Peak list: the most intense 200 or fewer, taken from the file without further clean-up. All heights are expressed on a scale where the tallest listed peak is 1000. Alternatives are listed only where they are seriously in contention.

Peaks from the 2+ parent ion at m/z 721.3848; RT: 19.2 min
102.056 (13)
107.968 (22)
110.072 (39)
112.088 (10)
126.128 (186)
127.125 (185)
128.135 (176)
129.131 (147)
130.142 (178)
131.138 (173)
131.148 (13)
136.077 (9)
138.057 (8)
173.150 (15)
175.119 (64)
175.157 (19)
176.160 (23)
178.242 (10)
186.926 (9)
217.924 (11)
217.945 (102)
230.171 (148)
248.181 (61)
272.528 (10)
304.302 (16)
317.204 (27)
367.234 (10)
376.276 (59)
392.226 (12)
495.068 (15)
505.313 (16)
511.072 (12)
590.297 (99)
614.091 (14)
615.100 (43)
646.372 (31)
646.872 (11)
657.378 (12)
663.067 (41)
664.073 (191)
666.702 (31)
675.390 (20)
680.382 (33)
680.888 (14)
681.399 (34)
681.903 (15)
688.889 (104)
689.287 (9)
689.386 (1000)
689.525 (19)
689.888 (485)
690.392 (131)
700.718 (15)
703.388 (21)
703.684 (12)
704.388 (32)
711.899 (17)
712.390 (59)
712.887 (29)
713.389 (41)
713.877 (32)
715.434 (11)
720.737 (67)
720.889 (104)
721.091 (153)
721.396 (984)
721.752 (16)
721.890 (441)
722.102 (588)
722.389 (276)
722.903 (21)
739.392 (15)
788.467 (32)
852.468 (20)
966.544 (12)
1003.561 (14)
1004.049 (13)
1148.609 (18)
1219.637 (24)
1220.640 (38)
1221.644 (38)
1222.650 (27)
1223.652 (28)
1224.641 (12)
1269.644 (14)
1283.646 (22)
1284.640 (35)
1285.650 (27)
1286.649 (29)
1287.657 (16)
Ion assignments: 376.276 = y1 +K(tmt), 505.313 = y2 +E, 739.392 = y4 +SM(ox), 852.468 = y5 +I, 317.204 = b1 +(tmt)-S, 590.297 = b4 +TGD, 703.388 = b5 +I, 788.467 = y5-CH4SO, 675.390 = a5, 689.386 = p-CH4SO^2, 712.390 = p-H2O^2, 102.056 = E immonium, 230.171 = cleaved tag, 126.128 = reporter ion, 127.125 = reporter ion, 128.135 = reporter ion, 129.131 = reporter ion, 130.142 = reporter ion, 131.138 = reporter ion, 131.148 = reporter ion, 689.888 = p-CH4SO^2 isotope, 690.392 = p-CH4SO^2 2nd isotope, 712.887 = p-H2O^2 isotope, 713.389 = p-H2O^2 2nd isotope
Rank 1: (tmt)-STGDISM(ox)EK(tmt)
Confidence in the match: good, 90%
Calculated mass: 1440.7536 Da
Source protein: Serine/threonine-protein kinase N1 (Pkn1, Q63433)
Position in protein: 547-555
Neutral mass: 1440.755 Da
Residues the ladder does not order: T2-D4, S6-M7

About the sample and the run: The sample analysed here came from Rattus norvegicus. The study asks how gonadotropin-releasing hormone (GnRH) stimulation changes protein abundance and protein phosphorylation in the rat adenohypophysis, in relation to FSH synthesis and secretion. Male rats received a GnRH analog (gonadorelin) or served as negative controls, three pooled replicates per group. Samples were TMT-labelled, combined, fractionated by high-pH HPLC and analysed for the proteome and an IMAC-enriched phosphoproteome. The sample: material: adenohypophysis; multiplexed conditions: negative control and GnRH (gonadorelin) treated. Digestion of the proteins employed trypsin. Acquisition: HCD on Q Exactive HF.